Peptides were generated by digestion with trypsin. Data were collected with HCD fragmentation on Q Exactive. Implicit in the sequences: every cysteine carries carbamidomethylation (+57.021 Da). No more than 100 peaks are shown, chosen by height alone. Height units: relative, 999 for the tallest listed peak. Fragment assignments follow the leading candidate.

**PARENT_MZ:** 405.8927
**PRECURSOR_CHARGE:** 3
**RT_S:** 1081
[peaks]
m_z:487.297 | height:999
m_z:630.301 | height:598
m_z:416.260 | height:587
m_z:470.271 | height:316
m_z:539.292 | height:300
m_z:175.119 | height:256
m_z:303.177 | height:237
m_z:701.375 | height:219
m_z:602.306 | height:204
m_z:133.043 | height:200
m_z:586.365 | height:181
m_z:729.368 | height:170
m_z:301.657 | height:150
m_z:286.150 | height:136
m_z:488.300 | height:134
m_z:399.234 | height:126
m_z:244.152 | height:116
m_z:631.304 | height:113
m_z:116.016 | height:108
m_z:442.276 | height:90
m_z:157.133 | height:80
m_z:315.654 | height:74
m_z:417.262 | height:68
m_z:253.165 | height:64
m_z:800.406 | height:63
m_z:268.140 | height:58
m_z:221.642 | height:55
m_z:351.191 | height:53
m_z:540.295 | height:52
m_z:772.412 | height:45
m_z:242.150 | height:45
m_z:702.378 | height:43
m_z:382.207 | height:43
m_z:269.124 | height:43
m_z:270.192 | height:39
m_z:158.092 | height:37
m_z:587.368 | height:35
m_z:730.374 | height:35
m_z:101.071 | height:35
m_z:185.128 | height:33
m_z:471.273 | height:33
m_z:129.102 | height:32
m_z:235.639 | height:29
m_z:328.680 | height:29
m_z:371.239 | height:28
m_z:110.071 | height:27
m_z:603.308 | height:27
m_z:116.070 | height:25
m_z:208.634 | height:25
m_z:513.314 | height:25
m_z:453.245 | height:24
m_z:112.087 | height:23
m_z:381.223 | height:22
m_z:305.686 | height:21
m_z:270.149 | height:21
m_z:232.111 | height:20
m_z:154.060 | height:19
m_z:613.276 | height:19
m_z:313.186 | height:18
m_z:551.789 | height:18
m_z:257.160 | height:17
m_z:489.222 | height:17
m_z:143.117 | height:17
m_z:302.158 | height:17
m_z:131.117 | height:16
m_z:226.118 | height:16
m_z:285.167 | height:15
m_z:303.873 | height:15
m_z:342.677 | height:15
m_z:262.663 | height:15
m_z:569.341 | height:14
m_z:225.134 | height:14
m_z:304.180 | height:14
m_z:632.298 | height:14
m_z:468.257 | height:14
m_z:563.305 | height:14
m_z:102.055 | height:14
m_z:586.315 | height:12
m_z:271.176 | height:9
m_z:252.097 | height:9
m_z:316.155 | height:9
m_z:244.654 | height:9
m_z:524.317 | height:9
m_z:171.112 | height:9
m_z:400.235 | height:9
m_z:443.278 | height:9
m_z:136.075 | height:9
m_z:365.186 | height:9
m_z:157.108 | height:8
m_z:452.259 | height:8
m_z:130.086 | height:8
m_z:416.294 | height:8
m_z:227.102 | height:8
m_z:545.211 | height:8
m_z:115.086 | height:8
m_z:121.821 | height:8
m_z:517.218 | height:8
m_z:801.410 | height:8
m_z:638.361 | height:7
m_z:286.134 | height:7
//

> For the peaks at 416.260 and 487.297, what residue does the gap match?
Between the peaks lies a gap of 71.037, matching alanine (A), for which the residue mass is 71.037.

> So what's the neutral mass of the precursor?
Applying (m/z − 1.00728) × 3 yields 1214.656 Da.

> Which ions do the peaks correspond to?
y4: 487.297
b5: 630.301
y3: 416.260
b4: 470.271
y1: 175.119
y2: 303.177
a6: 701.375
a5: 602.306
imm. C(cam): 133.043
y5: 586.365
b6: 729.368
y2-17: 286.150
y4 iso1: 488.300
b3: 399.234
y4^2: 244.152
b5 iso1: 631.304
a4: 442.276
int AL-28: 157.133
b5^2: 315.654
y3 iso1: 417.262
b2-17: 253.165
b7: 800.406
a7: 772.412
int LQ: 242.150
a6 iso1: 702.378
b3-17: 382.207
b2: 270.192
y1-17: 158.092
y5 iso1: 587.368
b6 iso1: 730.374
imm. Q: 101.071
int AL: 185.128
b4 iso1: 471.273
b4^2: 235.639
a3: 371.239
a5 iso1: 603.308
y3^2: 208.634
b4-17: 453.245
imm. R-17: 112.087
b3-18: 381.223
b5-17: 613.276
int ALQ: 313.186
y9^2: 551.789
int VA-28: 143.117
y2-18: 285.167
y5-17: 569.341
y2 iso1: 304.180
imm. E: 102.055
b5^2 iso1: 316.155
y4^2 iso1: 244.654
int VA: 171.112
b3 iso1: 400.235
a4 iso1: 443.278
b6^2: 365.186
y1-18: 157.108
b4-18: 452.259
int REAC: 517.218
b7 iso1: 801.410

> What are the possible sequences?
LREACVALQR
Reliability: 0.99

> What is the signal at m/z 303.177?
m/z 303.177 is assigned as y2, that is, the last 2 residues (QR), charge 1+.

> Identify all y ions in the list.
y1, y2, y3, y4, y5 and y9.